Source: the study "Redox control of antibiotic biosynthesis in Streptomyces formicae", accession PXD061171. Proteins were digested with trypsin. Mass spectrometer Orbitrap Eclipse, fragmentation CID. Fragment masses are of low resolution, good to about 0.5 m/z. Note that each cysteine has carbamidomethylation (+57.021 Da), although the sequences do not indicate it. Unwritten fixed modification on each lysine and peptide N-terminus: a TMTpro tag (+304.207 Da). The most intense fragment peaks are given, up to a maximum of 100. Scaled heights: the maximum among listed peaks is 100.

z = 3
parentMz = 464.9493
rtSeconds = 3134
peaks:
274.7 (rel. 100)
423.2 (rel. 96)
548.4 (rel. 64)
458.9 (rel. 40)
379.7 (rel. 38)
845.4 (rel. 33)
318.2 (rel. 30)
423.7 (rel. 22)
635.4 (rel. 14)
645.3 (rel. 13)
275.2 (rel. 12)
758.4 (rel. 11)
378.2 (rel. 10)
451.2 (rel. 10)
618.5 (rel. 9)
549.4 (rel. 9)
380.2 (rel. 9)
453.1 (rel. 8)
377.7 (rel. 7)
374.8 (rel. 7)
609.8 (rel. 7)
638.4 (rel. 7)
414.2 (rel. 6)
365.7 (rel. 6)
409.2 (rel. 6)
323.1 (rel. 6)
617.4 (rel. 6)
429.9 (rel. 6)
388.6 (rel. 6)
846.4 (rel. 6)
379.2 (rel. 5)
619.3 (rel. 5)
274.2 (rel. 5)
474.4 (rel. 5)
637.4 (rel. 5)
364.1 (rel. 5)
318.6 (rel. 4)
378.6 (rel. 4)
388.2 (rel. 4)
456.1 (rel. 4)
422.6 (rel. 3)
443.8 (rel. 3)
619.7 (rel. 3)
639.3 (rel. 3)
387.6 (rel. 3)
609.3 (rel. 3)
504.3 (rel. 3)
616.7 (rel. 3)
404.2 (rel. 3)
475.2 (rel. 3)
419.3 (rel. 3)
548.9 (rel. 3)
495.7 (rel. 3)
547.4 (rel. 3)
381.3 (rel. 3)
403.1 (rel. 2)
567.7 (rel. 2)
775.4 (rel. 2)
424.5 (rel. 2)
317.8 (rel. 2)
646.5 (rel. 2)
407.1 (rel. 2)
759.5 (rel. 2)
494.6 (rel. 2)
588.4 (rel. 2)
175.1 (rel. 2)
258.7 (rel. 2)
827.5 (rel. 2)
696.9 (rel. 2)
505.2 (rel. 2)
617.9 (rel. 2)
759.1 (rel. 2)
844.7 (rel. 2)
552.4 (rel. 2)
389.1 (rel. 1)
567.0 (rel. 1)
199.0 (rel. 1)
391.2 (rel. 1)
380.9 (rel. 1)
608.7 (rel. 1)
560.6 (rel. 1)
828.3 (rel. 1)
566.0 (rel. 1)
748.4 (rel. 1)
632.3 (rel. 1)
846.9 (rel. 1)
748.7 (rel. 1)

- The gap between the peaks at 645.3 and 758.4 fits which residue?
  Observed difference: 113.1. Matching residue: leucine or isoleucine (L/I). Residue mass: 113.1.

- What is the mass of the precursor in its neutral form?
  M = (m/z − 1.00728) × 3 = 1391.826 Da.

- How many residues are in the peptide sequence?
  The peptide is 7 residues long.

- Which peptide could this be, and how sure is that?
  NPELSPK
Probability: 99%

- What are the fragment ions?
  451.2 y(1) | 548.4 y(2) | 274.7 y(2)^2+ | 635.4 y(3) | 318.2 y(3)^2+ | 374.8 y(4)^2+ | 419.3 b(1) | 645.3 b(3) | 758.4 b(4) | 379.7 b(4)^2+ | 845.4 b(5) | 423.2 b(5)^2+ | 458.9 precursor-H2O^3+ | 646.5 b(3) isotope | 846.4 b(5) isotope

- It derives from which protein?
  Glycine--tRNA ligase (glyQS, A0A291Q815), residues 375 to 381.

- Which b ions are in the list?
  b1, b3, b4 and b5.

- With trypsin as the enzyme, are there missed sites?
  None.

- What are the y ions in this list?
  y1, y2, y3 and y4.